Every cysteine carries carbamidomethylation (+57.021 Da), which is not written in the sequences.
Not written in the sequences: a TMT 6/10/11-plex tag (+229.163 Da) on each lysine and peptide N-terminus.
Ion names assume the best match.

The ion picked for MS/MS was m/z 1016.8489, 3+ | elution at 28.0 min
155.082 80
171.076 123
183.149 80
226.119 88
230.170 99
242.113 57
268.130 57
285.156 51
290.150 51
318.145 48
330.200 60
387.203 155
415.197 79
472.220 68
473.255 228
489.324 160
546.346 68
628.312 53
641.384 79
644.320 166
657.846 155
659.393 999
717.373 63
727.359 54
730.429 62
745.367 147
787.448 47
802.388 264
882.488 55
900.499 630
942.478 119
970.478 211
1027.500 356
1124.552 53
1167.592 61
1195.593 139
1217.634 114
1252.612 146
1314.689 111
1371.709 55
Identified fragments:
y2 +P[Oxidation]K: 489.32
y3 +G: 546.35
y4 +P[Oxidation]: 659.39
y4^2+: 330.20
y5 +A: 730.43
y6 +G: 787.45
y7 +P[Oxidation]: 900.50
y10 +P[Oxidation]GF: 1217.63
y11 +P: 1314.69
y11^2+: 657.85
y12 +G: 1371.71
b3 +GAD: 473.26
b5 +GN: 644.32
b6 +T: 745.37
b7 +G: 802.39
b9 +PA: 970.48
b10 +G: 1027.50
b11 +P: 1124.55
b12 +A: 1195.59
b13 +G: 1252.61
y4-H2O: 641.38
b6-H2O: 727.36
a6: 717.37
a9: 942.48
a12: 1167.59
int(GP): 155.08
int(P[Oxidation]G): 171.08
int(GPA): 226.12
int(P[Oxidation]GA): 242.11
int(GPP[Oxidation]): 268.13
int(P[Oxidation]GF): 318.15
int(PP[Oxidation]GF): 415.20
tag ion: 230.17
Possible identities:
  GADGNTGPAGPAGPLGSAGPP[Oxidation]GFP[Oxidation]GAP[Oxidation]GP[Oxidation]K, 70%
Precursor neutral mass: 3047.525 Da

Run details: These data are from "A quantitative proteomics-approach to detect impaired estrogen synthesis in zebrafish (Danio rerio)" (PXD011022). The analysed material came from Danio rerio. Sample conditions: material: testis; time: 21 days exposure. The proteins underwent trypsin digestion. The instrument in this experiment was Q Exactive.